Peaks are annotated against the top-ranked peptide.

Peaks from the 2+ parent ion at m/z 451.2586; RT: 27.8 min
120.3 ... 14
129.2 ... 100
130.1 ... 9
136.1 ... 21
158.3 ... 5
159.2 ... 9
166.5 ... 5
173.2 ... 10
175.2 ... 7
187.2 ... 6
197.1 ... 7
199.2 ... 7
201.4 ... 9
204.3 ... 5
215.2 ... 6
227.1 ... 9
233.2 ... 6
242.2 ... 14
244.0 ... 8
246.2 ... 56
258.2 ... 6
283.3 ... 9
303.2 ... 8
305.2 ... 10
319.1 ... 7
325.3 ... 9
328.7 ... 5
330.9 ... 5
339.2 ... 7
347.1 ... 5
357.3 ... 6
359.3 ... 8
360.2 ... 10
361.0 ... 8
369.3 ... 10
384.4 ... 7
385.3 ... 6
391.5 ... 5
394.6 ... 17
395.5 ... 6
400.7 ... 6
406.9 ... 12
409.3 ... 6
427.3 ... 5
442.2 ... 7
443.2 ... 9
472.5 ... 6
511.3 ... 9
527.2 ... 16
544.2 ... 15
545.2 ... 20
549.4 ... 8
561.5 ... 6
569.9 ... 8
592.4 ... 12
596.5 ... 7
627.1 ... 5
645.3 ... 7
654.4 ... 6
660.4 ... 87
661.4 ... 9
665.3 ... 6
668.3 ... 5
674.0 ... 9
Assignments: 129.2 is b2+ | 660.4 is y6+ | 545.2 is y5+ | 242.2 is b3+ | 661.4 is y6+ 13C | 359.3 is y3+ | 339.2 is b4-H2O+ | 175.2 is y1+ | 357.3 is b4+
Best hit: AGLDSVALR
Confidence in the match: 0.60
Neutral mass: 900.503 Da

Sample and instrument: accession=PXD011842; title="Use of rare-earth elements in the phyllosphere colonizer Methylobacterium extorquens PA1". Sample from Methylorubrum extorquens PA1. Sample conditions: strain: PA1; material: bacterial cells. The protein sample was treated with trypsin for digestion. MS/MS on Orbitrap Fusion, fragmentation by HCD. Expect fragment mass errors of up to 0.5 m/z.